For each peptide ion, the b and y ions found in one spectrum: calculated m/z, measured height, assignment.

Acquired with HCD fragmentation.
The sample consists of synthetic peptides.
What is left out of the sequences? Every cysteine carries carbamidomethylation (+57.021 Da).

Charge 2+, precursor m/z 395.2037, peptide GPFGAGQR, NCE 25
[155.081 42] [b2]
[175.119 4] [y1]
[302.150 10] [b3]
[303.178 1] [y2]
[318.167 6] [y6 2+]
[359.171 4] [b4]
[360.199 19] [y3]
[366.693 25] [y7 2+]
[430.208 4] [b5]
[431.236 22] [y4]
[488.258 100] [y5]
[635.326 80] [y6]

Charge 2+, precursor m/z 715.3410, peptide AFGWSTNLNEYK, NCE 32
[147.113 12] [y1]
[219.113 35] [b2]
[276.134 22] [b3]
[310.176 21] [y2]
[439.219 7] [y3]
[462.214 5] [b4]
[549.246 3] [b5]
[553.262 24] [y4]
[577.777 1] [y9 2+]
[606.288 2] [y10 2+]
[666.346 13] [y5]
[780.389 20] [y6]
[881.436 33] [y7]
[968.468 100] [y8]
[1154.548 13] [y9]
[1211.569 53] [y10]

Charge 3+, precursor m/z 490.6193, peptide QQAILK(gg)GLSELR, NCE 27
[175.119 4] [y1]
[252.642 2] [y4 2+]
[257.124 6] [b2]
[288.203 16] [y2]
[309.184 2] [y5 2+]
[328.162 7] [b3]
[398.737 2] [b6 2+]
[417.246 12] [y3]
[441.246 12] [b4]
[458.764 48] [y7 2+]
[504.278 81] [y4]
[515.306 36] [y8 2+]
[554.330 13] [b5]
[571.848 5] [y9 2+]
[607.367 9] [y10 2+]
[617.362 23] [y5]
[674.383 100] [y6]
[916.521 7] [y7]
[1029.605 2] [y8]

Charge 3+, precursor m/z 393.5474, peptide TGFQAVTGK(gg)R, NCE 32
[159.076 8] [b2]
[175.119 13] [y1]
[209.132 2] [y2 2+]
[288.167 3] [y4 2+]
[306.145 8] [b3]
[417.257 13] [y2]
[434.203 14] [b4]
[474.278 32] [y3]
[505.241 14] [b5]
[575.326 100] [y4]
[604.309 2] [b6]
[674.394 17] [y5]
[745.432 18] [y6]
[873.490 2] [y7]

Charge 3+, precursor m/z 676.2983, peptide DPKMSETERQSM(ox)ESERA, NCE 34
[213.087 10] [b2]
[246.156 4] [y2]
[341.182 5] [b3]
[462.231 6] [y4]
[472.222 5] [b4]
[555.254 5] [y9 2+]
[559.254 2] [b5]
[591.273 3] [y5]
[619.775 2] [y10 2+]
[645.293 2] [b11 2+]
[670.299 12] [y11 2+]
[734.820 9] [y12 2+]
[738.309 3] [y6]
[778.336 56] [y13 2+]
[825.341 2] [y7]
[843.857 100] [y14 2+]
[907.904 23] [y15 2+]

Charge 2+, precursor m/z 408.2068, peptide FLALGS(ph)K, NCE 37
[147.113 48] [y1]
[261.160 100] [b2]
[314.111 8] [y2]
[332.197 12] [b3]
[371.133 3] [y3]
[484.217 7] [y4]
[555.254 21] [y5]
[668.338 5] [y6]

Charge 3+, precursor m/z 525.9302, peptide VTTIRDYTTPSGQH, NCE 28
[156.077 31] [y1]
[201.123 31] [b2]
[263.124 67] [y5 2+]
[313.648 10] [y6 2+]
[341.157 8] [y3]
[425.227 2] [b7 2+]
[428.189 17] [y4]
[475.751 3] [b8 2+]
[525.242 100] [y5]
[571.356 1] [b5]
[581.268 3] [y10 2+]
[626.289 13] [y6]
[637.810 7] [y11 2+]
[686.383 3] [b6]
[688.334 81] [y12 2+]
[727.337 3] [y7]
[738.857 46] [y13 2+]
[849.446 6] [b7]
[950.494 10] [b8]
[1051.542 11] [b9]

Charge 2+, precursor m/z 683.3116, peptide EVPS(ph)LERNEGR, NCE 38
[175.119 48] [y1]
[229.118 7] [b2]
[232.140 100] [y2]
[316.167 32] [y5 2+]
[361.183 8] [y3]
[380.688 8] [y6 2+]
[437.230 21] [y7 2+]
[475.226 26] [y4]
[631.327 8] [y5]

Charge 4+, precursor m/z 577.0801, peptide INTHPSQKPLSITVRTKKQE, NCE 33
[148.060 30] [y1]
[228.134 20] [b2]
[276.119 11] [y2]
[329.182 4] [b3]
[404.214 13] [y3]
[453.743 4] [b8 2+]
[466.241 19] [b4]
[467.280 37] [y12 3+]
[495.291 8] [y8 2+]
[502.270 3] [b9 2+]
[506.288 12] [b14 3+]
[509.979 3] [y13 3+]
[532.309 4] [y4]
[551.833 3] [y9 2+]
[581.676 5] [y15 3+]
[595.349 40] [y10 2+]
[614.027 51] [y16 3+]
[633.357 3] [y5]
[651.891 26] [y11 2+]
[659.713 22] [y17 3+]
[677.401 5] [b18 3+]
[693.395 16] [y18 3+]
[700.417 100] [y12 2+]
[731.410 37] [y19 3+]
[758.928 10] [b14 2+]
[764.464 8] [y13 2+]
[778.384 11] [b7]
[789.458 5] [y6]
[828.494 3] [y14 2+]
[872.010 9] [y15 2+]
[888.526 5] [y7]
[906.479 7] [b8]
[920.536 52] [y16 2+]
[989.574 13] [y8]
[1102.658 4] [y9]
[1189.690 12] [y10]
[1302.774 4] [y11]
[1399.827 13] [y12]

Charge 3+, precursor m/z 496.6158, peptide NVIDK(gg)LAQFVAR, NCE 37
[175.119 25] [y1]
[214.119 35] [b2]
[246.156 25] [y2]
[246.650 1] [y4 2+]
[327.203 5] [b3]
[345.224 26] [y3]
[442.230 1] [b4]
[492.293 59] [y4]
[523.809 3] [y8 2+]
[581.322 5] [y9 2+]
[620.352 55] [y5]
[657.364 3] [b11 2+]
[691.389 100] [y6]
[804.473 62] [y7]
[1046.611 7] [y8]
[1161.637 9] [y9]

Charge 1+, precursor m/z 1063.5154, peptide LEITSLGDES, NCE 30
[235.092 5] [y2]
[243.134 100] [b2]
[350.119 4] [y3]
[356.218 39] [b3]
[407.141 11] [y4]
[457.266 22] [b4]
[520.225 28] [y5]
[544.298 37] [b5]
[607.257 16] [y6]
[708.305 14] [y7]
[829.430 7] [b8]

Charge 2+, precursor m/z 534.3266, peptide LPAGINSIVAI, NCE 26
[132.102 69] [y1]
[203.139 100] [y2]
[302.207 6] [y3]
[339.203 5] [b4]
[452.287 8] [b5]
[566.330 5] [b6]
[653.362 40] [b7]
[766.446 79] [b8]
[865.514 90] [b9]
[936.551 40] [b10]